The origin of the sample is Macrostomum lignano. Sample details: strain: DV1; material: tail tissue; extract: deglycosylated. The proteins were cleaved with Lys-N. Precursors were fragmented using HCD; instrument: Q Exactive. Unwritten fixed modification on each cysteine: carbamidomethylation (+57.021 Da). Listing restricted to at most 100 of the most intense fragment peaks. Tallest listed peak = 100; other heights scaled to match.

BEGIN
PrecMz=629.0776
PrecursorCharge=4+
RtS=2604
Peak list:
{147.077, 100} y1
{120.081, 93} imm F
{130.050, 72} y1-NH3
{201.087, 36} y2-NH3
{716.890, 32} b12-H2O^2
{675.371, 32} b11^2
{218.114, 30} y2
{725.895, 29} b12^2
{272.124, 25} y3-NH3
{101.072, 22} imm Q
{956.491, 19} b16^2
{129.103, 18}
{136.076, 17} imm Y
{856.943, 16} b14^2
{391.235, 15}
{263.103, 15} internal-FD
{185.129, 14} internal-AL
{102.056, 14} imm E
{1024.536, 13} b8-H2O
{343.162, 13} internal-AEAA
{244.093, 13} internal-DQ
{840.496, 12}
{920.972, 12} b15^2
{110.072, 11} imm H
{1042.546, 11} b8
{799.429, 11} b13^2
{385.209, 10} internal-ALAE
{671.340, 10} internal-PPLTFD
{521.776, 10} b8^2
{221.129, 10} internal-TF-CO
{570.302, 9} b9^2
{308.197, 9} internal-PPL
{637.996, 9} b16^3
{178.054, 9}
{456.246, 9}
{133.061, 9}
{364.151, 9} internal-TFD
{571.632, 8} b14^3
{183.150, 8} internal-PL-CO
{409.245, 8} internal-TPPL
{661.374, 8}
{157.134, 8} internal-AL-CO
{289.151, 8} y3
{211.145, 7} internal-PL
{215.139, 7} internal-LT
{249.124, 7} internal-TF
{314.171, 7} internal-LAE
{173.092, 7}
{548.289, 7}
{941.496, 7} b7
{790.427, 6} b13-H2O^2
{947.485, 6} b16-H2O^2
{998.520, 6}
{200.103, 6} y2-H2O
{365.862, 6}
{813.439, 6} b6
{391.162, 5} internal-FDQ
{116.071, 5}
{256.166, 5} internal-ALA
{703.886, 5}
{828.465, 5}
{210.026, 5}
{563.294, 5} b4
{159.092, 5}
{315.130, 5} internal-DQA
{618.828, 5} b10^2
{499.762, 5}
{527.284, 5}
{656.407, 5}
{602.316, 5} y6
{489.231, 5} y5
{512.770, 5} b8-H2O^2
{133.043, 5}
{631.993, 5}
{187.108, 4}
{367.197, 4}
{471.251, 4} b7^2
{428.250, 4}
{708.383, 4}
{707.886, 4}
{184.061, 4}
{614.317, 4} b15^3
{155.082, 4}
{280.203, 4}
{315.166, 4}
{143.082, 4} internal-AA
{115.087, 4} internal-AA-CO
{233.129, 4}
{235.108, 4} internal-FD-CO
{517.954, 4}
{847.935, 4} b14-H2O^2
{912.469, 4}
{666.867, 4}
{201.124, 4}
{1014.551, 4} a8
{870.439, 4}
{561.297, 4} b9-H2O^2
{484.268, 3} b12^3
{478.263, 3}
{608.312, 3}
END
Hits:
#1 KYRDLHQTPPLTFDQALAEAAQ: 99%
Mods: none | Elemental formula: C112H173N31O35 | Monoisotopic mass: 2512.2710 Da | Intensity explained: 80% | Cleavages seen: 16 of 21 | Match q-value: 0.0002 | Protein: Uncharacterized protein (BOX15_Mlig003433g1, A0A267EUT6) | Precursor neutral mass: 2512.281 Da | Residues whose order the peaks leave open: K1-D4, L5-H6, A18-E19